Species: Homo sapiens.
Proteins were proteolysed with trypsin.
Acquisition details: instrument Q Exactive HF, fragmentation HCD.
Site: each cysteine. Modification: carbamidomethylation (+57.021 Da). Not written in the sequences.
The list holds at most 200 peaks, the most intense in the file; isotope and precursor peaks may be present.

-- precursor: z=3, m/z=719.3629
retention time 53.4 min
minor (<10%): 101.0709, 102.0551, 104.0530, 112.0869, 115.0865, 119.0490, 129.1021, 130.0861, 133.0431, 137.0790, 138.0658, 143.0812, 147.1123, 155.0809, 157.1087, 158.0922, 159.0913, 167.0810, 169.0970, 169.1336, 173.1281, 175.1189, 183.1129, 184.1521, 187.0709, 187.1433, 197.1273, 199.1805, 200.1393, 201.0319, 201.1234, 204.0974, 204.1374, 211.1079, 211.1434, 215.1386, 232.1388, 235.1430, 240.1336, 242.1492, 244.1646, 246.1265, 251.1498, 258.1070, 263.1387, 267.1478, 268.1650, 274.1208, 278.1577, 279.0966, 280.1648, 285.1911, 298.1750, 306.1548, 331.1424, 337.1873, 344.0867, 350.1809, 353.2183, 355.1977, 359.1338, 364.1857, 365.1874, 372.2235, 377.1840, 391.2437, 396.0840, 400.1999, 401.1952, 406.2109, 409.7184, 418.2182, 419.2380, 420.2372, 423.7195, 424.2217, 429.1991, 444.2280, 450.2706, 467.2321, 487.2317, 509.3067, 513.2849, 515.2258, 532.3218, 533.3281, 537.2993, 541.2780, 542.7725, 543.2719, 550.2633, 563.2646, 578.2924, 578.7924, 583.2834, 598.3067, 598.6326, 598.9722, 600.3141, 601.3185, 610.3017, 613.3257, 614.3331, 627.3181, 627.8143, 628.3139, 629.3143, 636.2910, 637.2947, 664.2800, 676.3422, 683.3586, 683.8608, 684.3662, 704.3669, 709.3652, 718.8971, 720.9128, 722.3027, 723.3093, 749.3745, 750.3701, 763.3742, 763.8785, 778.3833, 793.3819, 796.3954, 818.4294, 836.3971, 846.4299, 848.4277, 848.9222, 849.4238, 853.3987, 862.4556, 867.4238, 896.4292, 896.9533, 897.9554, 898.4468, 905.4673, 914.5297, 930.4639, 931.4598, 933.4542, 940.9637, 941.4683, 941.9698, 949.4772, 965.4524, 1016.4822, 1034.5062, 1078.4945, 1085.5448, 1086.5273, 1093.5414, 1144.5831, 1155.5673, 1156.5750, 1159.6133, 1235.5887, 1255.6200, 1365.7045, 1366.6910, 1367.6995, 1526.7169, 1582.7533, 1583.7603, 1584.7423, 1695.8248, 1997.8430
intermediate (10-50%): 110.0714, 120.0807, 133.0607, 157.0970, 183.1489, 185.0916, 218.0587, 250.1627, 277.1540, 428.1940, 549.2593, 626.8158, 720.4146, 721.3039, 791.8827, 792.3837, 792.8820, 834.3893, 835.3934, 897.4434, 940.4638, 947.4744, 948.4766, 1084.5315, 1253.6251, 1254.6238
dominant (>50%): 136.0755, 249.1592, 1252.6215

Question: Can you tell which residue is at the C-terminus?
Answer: Arginine (R)

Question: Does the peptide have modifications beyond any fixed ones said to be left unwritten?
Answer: No, there is none to report.

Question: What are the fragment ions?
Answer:
- y1 +R, 175.1189
- y2 +G, 232.1388
- y3 +W, 418.2182
- y4 +M, 549.2593
- y5 +D, 664.2800
- y6 +G, 721.3039
- y7 +L, 834.3893
- y8 +L, 947.4744
- y9 +H, 1084.5315
- y9(2+), 542.7725
- y10 +A, 1155.5673
- y10(2+), 578.2924
- y11 +P, 1252.6215
- y11(2+), 626.8158
- y12 +L, 1365.7045
- y12(2+), 683.3586
- y13(2+) +C, 763.3742
- y14 +G, 1582.7533
- y14(2+), 791.8827
- y15 +I, 1695.8248
- y15(2+), 848.4277
- y16(2+) +P, 896.9533
- y16(3+), 598.3067
- y17(2+) +S, 940.4638
- b2 +YI, 277.1540
- b3 +S, 364.1857
- y1-H2O, 157.1087
- y1-NH3, 158.0922
- y3-NH3, 401.1952
- y11-NH3, 1235.5887
- b6-H2O, 613.3257
- a2, 249.1592
- int(SP-CO), 157.0970
- int(SP-H2O), 167.0810
- int(PA), 169.0970
- int(IS-CO), 173.1281
- int(IS-H2O), 183.1129
- int(PI-CO), 183.1489
- int(SP), 185.0916
- int(IS), 201.1234
- int(PI), 211.1434
- int(GC), 218.0587
- int(CL-CO), 246.1265
- int(HL), 251.1498
- int(PIG), 268.1650
- int(CL), 274.1208
- int(ISP-H2O), 280.1648
- int(ISP), 298.1750
- int(PAH), 306.1548
- int(IGC), 331.1424
- int(SPIG), 355.1977
- int(LPAH), 419.2380
- int(PIGC), 428.1940
- int(IGCL), 444.2280
- int(PAHLL), 532.3218
- int(PIGCL), 541.2780
- imm. M, 104.0530
- imm. H, 110.0714
- imm. R-NH3, 112.0869
- imm. C(cam), 133.0431
- imm. Y, 136.0755
- imm. W, 159.0913
- imm. Y iso1, 137.0790
- int(PI-CO) iso1, 184.1521
- a2 iso1, 250.1627
- b2 iso1, 278.1577
- b3 iso1, 365.1874
- int(LPAH) iso1, 420.2372
- int(PIGC) iso1, 429.1991
- int(PAHLL) iso1, 533.3281
- y9(2+) iso1, 543.2719
- y4 iso1, 550.2633
- y10(2+) iso1, 578.7924
- b6-H2O iso1, 614.3331
- y11(2+) iso1, 627.3181
- y11(2+) iso2, 627.8143
- y12(2+) iso1, 683.8608
- y6 iso1, 722.3027
- y6 iso2, 723.3093
- y13(2+) iso1, 763.8785
- y14(2+) iso1, 792.3837
- y14(2+) iso2, 792.8820
- y14(2+) iso3, 793.3819
- y7 iso1, 835.3934
- y7 iso2, 836.3971
- y15(2+) iso1, 848.9222
- y15(2+) iso2, 849.4238
- y17(2+) iso1, 940.9637
- y17(2+) iso2, 941.4683
- y17(2+) iso3, 941.9698
- y8 iso1, 948.4766
- y8 iso2, 949.4772
- y10 iso1, 1156.5750
- y11 iso1, 1253.6251
- y11 iso2, 1254.6238
- y11 iso3, 1255.6200
- y14 iso1, 1583.7603

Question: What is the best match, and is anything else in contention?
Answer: YISPIGCLPAHLLGDMWGR
Confidence: 0.99
Competing matches: n/a